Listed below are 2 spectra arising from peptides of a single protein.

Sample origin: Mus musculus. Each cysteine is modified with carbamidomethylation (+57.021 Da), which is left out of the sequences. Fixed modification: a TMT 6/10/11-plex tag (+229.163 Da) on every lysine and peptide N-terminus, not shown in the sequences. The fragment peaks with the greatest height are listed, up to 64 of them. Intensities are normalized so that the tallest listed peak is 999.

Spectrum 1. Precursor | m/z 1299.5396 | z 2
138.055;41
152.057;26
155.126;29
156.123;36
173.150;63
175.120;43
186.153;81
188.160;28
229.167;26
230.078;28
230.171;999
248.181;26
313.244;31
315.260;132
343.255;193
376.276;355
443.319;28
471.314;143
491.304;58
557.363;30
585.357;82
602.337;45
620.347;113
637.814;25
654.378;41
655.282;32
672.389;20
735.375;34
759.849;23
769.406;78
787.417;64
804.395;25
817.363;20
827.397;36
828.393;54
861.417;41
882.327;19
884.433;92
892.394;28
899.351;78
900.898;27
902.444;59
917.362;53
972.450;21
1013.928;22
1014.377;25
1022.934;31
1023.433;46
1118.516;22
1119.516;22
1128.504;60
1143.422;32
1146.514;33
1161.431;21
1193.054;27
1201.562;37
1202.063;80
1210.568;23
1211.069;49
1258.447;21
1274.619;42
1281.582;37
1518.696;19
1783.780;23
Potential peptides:
* LQNS[+79.9663]DDEDREQGS[+79.9663]DEDK, probability 0.99
Fragment annotation: 376.276: y1, 491.304: y2, 620.347: y3, 735.375: y4, 343.255: b1, 471.314: b2, 585.357: b3, 602.337: y3-H2O, 804.395: y5-H3PO4, 861.417: y6-H3PO4, 1118.516: y8-H3PO4, 1274.619: y9-H3PO4, 637.814: y9-H3PO4++, 1518.696: y11-H3PO4, 759.849: y11-H3PO4++, 817.363: y12-H3PO4++, 654.378: b4-H3PO4, 769.406: b5-H3PO4, 884.433: b6-H3PO4, 1128.504: b8-H3PO4, 315.260: a1, 443.319: a2, 557.363: a3, 230.171: tag ion, 1119.516: y8-H3PO4 iso1

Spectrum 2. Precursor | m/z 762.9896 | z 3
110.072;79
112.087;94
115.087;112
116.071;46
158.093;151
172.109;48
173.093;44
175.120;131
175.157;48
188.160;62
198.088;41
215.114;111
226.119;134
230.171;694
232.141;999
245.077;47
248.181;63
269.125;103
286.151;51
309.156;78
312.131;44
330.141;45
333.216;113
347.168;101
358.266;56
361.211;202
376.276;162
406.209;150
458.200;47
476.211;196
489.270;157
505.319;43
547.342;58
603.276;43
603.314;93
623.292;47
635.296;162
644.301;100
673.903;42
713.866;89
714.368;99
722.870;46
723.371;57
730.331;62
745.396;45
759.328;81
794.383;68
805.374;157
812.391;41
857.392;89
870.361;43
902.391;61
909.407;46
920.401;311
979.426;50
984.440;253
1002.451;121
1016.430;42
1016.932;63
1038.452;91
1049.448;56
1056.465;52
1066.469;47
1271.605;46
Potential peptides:
* MQNSDDERPQVS[+79.9663]DEDGR, probability 0.99
Fragment annotation: 175.120: y1, 232.141: y2, 347.168: y3, 476.211: y4, 361.211: b1, 489.270: b2, 603.314: b3, 805.374: b5, 920.401: b6, 1049.448: b7, 603.276: b8++, 158.093: y1-NH3, 215.114: y2-NH3, 330.141: y3-NH3, 458.200: y4-H2O, 759.328: y7-H3PO4, 984.440: y9-H3PO4, 635.296: y11-H3PO4++, 902.391: b6-H2O, 857.392: b13-H3PO4++, 979.426: b15-H3PO4++, 333.216: a1, 730.331: parent-H3PO4+++, 226.119: PQ internal, 245.077: DE internal, 286.151: ER internal, 112.087: Imm-R-NH3, 230.171: tag ion

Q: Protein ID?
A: RNA polymerase-associated protein LEO1 (Leo1, Q5XJE5).

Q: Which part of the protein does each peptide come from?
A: LQNSDDEDREQGSDEDK (159-175), MQNSDDERPQVSDEDGR (244-260).

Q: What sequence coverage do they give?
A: 34 of 667 residues (5%).